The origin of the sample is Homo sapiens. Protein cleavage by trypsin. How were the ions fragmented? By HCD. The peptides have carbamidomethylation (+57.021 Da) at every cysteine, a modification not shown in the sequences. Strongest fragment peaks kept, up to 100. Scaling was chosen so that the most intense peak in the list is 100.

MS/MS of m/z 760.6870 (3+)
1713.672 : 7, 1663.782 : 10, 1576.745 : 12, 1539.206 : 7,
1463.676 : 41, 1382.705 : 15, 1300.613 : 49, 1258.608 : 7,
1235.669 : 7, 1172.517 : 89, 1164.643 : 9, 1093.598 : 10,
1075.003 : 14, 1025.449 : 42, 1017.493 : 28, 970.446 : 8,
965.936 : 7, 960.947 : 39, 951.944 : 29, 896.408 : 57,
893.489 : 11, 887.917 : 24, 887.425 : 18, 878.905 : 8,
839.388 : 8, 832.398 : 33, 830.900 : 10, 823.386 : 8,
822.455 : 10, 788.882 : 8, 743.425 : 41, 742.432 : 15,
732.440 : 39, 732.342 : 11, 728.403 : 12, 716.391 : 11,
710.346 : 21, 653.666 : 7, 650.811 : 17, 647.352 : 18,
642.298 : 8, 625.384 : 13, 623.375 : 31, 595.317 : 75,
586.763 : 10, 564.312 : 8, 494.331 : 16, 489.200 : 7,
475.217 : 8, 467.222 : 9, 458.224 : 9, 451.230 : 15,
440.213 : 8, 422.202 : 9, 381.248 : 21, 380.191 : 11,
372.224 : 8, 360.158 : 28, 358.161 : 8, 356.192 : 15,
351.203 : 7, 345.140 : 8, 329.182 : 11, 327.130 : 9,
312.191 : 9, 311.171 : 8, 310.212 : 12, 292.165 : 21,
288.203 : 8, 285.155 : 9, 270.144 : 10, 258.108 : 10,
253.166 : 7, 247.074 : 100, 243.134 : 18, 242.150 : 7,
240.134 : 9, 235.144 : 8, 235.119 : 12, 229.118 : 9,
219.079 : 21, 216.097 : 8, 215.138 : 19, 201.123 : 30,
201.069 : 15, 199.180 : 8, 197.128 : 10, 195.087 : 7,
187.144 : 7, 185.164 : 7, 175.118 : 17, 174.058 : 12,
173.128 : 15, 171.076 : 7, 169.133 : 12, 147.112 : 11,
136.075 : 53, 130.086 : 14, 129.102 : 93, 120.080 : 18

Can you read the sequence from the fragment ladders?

The 3+ precursor ion, m/z 760.6870, has neutral mass 2279.039 Da.

The y series is read from the C-terminus and starts from water plus a proton (19.018):
y1 147.112: +128.094 = K
y? 595.317: +448.205 = a stretch that the mass alone does not identify
y? 710.346: +115.029 = D
y? 839.388: +129.042 = E
y? 896.408: +57.020 = G
y? 1025.449: +129.041 = E
y? 1172.517: +147.068 = F
y? 1300.613: +128.096 = K
y? 1463.676: +163.063 = Y
y? 1576.745: +113.069 = L/I
y? 1663.782: +87.037 = S
What remains between the final y ion and the whole peptide (MH+)? 616.26 = a stretch that the mass alone does not identify

From a start of one proton (1.007), the b ions read from the N-terminal end:
b2 247.074: +246.067 = a gap that could be D + M
b3 360.158: +113.084 = L/I
b4 489.200: +129.042 = E

From b 489.200, y 1663.782 and the neutral mass: 128.07 = Q

What the steps support is <246.067>LEQSLYKFEGED<448.205>K; they leave the rest open. Leu and Ile weigh the same, so both are written L.

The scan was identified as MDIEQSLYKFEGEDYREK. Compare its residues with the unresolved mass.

MD weighs 246.067, for the gap of 246.067.
YRE weighs 448.207, for the gap of 448.205.
The peptide's calculated mass is 2279.042 Da.

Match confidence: firm
Explained peaks: 147.11 -> y1, 595.32 -> y4, 710.35 -> y5, 839.39 -> y6, 896.41 -> y7, 1025.45 -> y8, 1172.52 -> y9, 586.76 -> y9++, 1300.61 -> y10, 650.81 -> y10++, 1463.68 -> y11, 732.34 -> y11++, 1576.75 -> y12, 788.88 -> y12++, 1663.78 -> y13, 832.40 -> y13++, 960.95 -> y15++, 1017.49 -> y16++, 1075.00 -> y17++, 247.07 -> b2, 360.16 -> b3, 489.20 -> b4, 129.10 -> y1-H2O, 130.09 -> y1-NH3, 642.30 -> y10-NH3++, 823.39 -> y13-H2O++, 887.43 -> y14-H2O++, 887.92 -> y14-NH3++, 951.94 -> y15-H2O++, 219.08 -> a2, 173.13 -> internal SL-CO, 201.12 -> internal SL, 215.14 -> internal IE-CO, 216.10 -> internal QS, 229.12 -> internal DI, 243.13 -> internal IE, 258.11 -> internal EQ, 292.17 -> internal YK, 311.17 -> internal QSL-H2O, 327.13 -> internal EQS-H2O, 329.18 -> internal QSL, 345.14 -> internal EQS, 358.16 -> internal DIE, 458.22 -> internal IEQS, 120.08 -> imm. F, 136.08 -> imm. Y